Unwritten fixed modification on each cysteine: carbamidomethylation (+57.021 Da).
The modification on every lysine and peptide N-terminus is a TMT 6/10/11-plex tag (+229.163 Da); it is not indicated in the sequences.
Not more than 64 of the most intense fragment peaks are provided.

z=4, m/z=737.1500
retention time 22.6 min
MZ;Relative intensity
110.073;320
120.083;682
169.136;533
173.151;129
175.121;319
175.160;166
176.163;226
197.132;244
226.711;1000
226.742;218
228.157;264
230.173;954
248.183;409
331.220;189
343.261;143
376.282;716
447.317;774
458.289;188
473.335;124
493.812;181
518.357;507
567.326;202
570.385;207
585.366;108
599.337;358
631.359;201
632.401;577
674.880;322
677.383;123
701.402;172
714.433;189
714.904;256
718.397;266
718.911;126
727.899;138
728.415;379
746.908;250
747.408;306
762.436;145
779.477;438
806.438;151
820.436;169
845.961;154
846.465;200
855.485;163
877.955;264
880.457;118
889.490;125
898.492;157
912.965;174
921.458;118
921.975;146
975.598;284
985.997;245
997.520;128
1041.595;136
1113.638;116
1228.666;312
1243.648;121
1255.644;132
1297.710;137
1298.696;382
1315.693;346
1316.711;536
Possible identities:
- KAQEAM(ox)QSSGFDSEPVFNAAK, probability 0.99
Modified residues: oxidation on M6 | Molecular formula: C120[13C]12H208N29[15N]3O41S | Calculated mass: 2944.5209 Da | Precursor error: +17.0 ppm | Order not fixed by the main ion series: K1-E4, P15-V16
Peak labels:
* 230.173 = intact tag
* 447.317 = y2
* 376.282 = y1
* 120.083 = immonium F
* 632.401 = y4
* 518.357 = y3
* 779.477 = y5
* 674.880 = b8²⁺
* 747.408 = b10²⁺ M+1
* 975.598 = y7
* 718.397 = b9²⁺
* 877.955 = b12²⁺
* 746.908 = b10²⁺
* 985.997 = b14²⁺
* 567.326 = b6²⁺
* 631.359 = b7²⁺
* 458.289 = b4²⁺
* 493.812 = b5²⁺
* 912.965 = b13-NH3²⁺
* 820.436 = b11²⁺
* 921.975 = b13²⁺ M+1
* 762.436 = y5-NH3
* 718.911 = b9²⁺ M+1
* 921.458 = b13²⁺

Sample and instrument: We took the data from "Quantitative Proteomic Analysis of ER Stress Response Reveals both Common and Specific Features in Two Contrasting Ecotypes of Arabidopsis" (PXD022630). Sample: Arabidopsis thaliana. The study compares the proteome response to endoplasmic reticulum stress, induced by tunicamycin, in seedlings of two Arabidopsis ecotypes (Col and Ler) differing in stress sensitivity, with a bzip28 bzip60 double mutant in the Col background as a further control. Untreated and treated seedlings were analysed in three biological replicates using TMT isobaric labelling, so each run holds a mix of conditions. Experimental condition: material: whole seedlings. The digesting enzyme was trypsin. MS instrument: Q Exactive | fragmentation: HCD.